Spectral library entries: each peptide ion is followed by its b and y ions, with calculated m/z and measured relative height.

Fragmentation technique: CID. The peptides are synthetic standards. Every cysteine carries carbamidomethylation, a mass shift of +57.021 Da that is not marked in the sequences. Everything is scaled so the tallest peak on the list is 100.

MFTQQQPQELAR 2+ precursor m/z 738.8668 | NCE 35
<pre>
> 246.156: 5 (y2)
> 279.116: 3 (b2)
> 359.240: 10 (y3)
> 380.164: 4 (b3)
> 485.259: 1 (y8(2+))
> 488.283: 7 (y4)
> 508.222: 5 (b4)
> 549.289: 4 (y9(2+))
> 599.812: 36 (y10(2+))
> 616.341: 2 (y5)
> 636.281: 17 (b5)
> 673.347: 5 (y11(2+))
> 713.394: 100 (y6)
> 764.340: 26 (b6)
> 841.453: 38 (y7)
> 969.511: 24 (y8)
> 989.451: 3 (b8)
> 1097.570: 4 (y9)
> 1118.494: 7 (b9)
> 1198.617: 6 (y10)
> 1231.578: 7 (b10)
> 1302.615: 7 (b11)
</pre>

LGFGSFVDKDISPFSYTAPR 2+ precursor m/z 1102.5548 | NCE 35
<pre>
> 343.209: 3 (y3)
> 375.203: 1 (b4)
> 444.257: 7 (y4)
> 462.235: 1 (b5)
> 607.320: 9 (y5)
> 609.303: 3 (b6)
> 633.822: 2 (b12(2+))
> 691.359: 7 (y12(2+))
> 694.352: 10 (y6)
> 708.372: 5 (b7)
> 748.873: 4 (y13(2+))
> 798.407: 2 (y14(2+))
> 799.398: 1 (b15(2+))
> 823.398: 17 (b8)
> 841.420: 4 (y7)
> 871.941: 8 (y15(2+))
> 915.457: 9 (y16(2+))
> 931.454: 1 (b17(2+))
> 938.473: 83 (y8)
> 943.968: 19 (y17(2+))
> 951.493: 12 (b9)
> 966.973: 1 (b18(2+))
> 1017.502: 25 (y18(2+))
> 1025.505: 100 (y9)
> 1046.013: 15 (y19(2+))
> 1066.520: 27 (b10)
> 1138.589: 68 (y10)
> 1179.604: 32 (b11)
> 1253.616: 77 (y11)
> 1266.636: 25 (b12)
> 1363.689: 3 (b13)
> 1381.711: 63 (y12)
> 1496.738: 60 (y13)
> 1510.758: 3 (b14)
> 1595.806: 18 (y14)
> 1597.790: 8 (b15)
> 1742.875: 5 (y15)
> 1760.853: 3 (b16)
> 1829.907: 1 (y16)
> 1861.901: 3 (b17)
> 1932.938: 6 (b18)
</pre>

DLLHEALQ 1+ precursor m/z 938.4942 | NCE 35
<pre>
> 479.261: 8 (b4)
> 597.299: 11 (y5)
> 608.304: 24 (b5)
> 679.341: 55 (b6)
> 710.383: 4 (y6)
> 792.425: 100 (b7)
> 823.467: 3 (y7)
</pre>